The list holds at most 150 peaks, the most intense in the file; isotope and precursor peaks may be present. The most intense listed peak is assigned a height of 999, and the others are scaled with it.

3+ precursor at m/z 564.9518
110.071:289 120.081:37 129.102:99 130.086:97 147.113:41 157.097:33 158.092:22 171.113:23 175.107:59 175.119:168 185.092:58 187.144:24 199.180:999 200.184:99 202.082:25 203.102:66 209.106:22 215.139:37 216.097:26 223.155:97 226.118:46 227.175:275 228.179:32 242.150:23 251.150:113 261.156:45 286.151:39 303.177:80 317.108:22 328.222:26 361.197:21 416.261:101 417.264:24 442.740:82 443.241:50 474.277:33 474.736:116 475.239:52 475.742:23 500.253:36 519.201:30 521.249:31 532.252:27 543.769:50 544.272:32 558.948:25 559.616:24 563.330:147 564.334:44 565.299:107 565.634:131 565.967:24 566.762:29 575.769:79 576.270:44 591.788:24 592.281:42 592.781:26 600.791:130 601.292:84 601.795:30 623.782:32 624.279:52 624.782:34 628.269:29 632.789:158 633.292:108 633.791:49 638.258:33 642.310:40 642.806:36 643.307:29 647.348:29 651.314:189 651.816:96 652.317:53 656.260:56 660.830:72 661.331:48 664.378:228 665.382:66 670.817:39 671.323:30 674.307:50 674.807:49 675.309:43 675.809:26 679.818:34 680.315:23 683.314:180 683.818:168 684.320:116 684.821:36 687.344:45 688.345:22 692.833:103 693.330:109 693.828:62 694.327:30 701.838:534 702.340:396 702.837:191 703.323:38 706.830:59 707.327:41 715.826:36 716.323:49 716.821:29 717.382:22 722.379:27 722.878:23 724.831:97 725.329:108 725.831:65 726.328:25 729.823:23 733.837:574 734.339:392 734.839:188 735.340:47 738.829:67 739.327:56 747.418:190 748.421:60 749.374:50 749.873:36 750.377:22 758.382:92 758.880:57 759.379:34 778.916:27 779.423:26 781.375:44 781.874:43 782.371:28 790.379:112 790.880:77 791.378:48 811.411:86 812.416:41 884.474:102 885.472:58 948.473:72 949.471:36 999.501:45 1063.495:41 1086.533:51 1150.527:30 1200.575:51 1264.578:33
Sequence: LLTTNSDHM[Oxidation]TFLQR
Probability: 99%
Modifications: oxidation on M9; Molecular formula: C72H117N21O24S; Calculated mass: 1691.8301 Da; Mass error: +2.0 ppm; Bonds covered: 13 of 13; Residues whose order the peaks leave open: none
Explained peaks: H immonium 110.071 | F immonium 120.081 | y1-NH3+ 158.092 | int(TT-CO) 175.107 | y1+ 175.119 | int(TT-H2O) 185.092 | int(LT-CO) 187.144 | a2+ 199.180 | a2+ isotope 200.184 | int(NS) 202.082 | int(TT) 203.102 | int(LT) 215.139 | int(TN) 216.097 | b2+ 227.175 | b2+ isotope 228.179 | int(LQ) 242.150 | y2-NH3+ 286.151 | y2+ 303.177 | int(NSD) 317.108 | b3+ 328.222 | y3+ 416.261 | y3+ isotope 417.264 | y7-CH4SO++ 442.740 | y7-CH4SO++ isotope 443.241 | y7++ 474.736 | y7++ isotope 475.239 | y7++ 2nd isotope 475.742 | y8-CH4SO++ 500.253 | y8++ 532.252 | y9-CH4SO++ 543.769 | y9-CH4SO++ isotope 544.272 | prec-H2O+++ 558.948 | y4+ 563.330 | y4+ isotope 564.334 | y9-H2O++ 566.762 | y9++ 575.769 | y9++ isotope 576.270 | y10-CH4SO++ 600.791 | y10-CH4SO++ isotope 601.292 | y10-CH4SO++ 2nd isotope 601.795 | y10-H2O++ 623.782 | y10-NH3++ 624.279 | y10-NH3++ isotope 624.782 | y10++ 632.789 | y10++ isotope 633.292 | y10++ 2nd isotope 633.791 | y5-NH3+ 647.348 | y11-CH4SO++ 651.314 | y11-CH4SO++ isotope 651.816 | y11-CH4SO++ 2nd isotope 652.317 | y5+ 664.378 | y5+ isotope 665.382 | y11-H2O++ 674.307 | y11-H2O++ isotope 674.807 | y11-H2O++ 2nd isotope 675.309 | y11-H2O++ 3rd isotope 675.809 | y11++ 683.314 | y11++ isotope 683.818 | y11++ 2nd isotope 684.320 | y11++ 3rd isotope 684.821 | y12-CH4SO++ 701.838 | y12-CH4SO++ isotope 702.340 | y12-CH4SO++ 2nd isotope 702.837 | y12-H2O++ 724.831 | y12-NH3++ 725.329 | y12-NH3++ isotope 725.831 | y12-NH3++ 2nd isotope 726.328 | y12++ 733.837 | y12++ isotope 734.339 | y12++ 2nd isotope 734.839 | y12++ 3rd isotope 735.340 | y6-CH4SO+ 747.418 | y6-CH4SO+ isotope 748.421 | y13-CH4SO++ 758.382 | y13-CH4SO++ isotope 758.880 | y13-CH4SO++ 2nd isotope 759.379 | y13-H2O++ 781.375 | y13-H2O++ isotope 781.874 | y13-H2O++ 2nd isotope 782.371 | y13++ 790.379 | y13++ isotope 790.880 | y13++ 2nd isotope 791.378 | y6+ 811.411 | y6+ isotope 812.416 | y7-CH4SO+ 884.474 | y7-CH4SO+ isotope 885.472 | y7+ 948.473 | y7+ isotope 949.471 | y8-CH4SO+ 999.501 | y8+ 1063.495 | y9-CH4SO+ 1086.533 | y9+ 1150.527 | y10-CH4SO+ 1200.575 | y10+ 1264.578

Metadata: Origin (species): Homo sapiens. Sample details: method: Q Exactive, LC-MS/MS. Cleavage enzyme: trypsin. Note that fragmentation was by HCD.